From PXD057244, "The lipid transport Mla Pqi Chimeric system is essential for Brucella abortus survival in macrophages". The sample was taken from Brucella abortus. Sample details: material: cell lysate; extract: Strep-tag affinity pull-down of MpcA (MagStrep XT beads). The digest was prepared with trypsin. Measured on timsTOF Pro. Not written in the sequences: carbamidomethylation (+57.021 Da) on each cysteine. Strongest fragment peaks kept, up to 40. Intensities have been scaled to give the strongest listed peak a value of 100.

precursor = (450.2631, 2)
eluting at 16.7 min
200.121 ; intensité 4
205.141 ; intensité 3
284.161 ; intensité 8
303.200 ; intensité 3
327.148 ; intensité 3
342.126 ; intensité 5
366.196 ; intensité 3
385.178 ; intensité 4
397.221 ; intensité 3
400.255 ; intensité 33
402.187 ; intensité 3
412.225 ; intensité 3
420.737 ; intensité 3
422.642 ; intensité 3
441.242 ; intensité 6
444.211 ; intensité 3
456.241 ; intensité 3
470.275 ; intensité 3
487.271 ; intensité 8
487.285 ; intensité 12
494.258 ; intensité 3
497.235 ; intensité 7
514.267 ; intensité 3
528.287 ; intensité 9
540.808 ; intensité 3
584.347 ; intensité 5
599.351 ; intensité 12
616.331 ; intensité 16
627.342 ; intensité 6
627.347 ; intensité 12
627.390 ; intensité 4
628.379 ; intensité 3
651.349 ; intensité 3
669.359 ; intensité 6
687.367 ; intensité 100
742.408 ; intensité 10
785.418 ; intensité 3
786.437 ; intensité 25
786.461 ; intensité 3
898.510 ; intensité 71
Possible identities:
1. LVAESPVGK: firm
Mods: none; Molecular formula: C40H70N10O13; Calculated mass: 898.5124 Da; Share of listed intensity explained: 48%; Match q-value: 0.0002
Fragment assignments:
687.37 y7
400.26 y4
786.44 y8
616.33 y6
487.29 y5
284.16 int(SPV)
669.36 y7-H2O
303.20 y3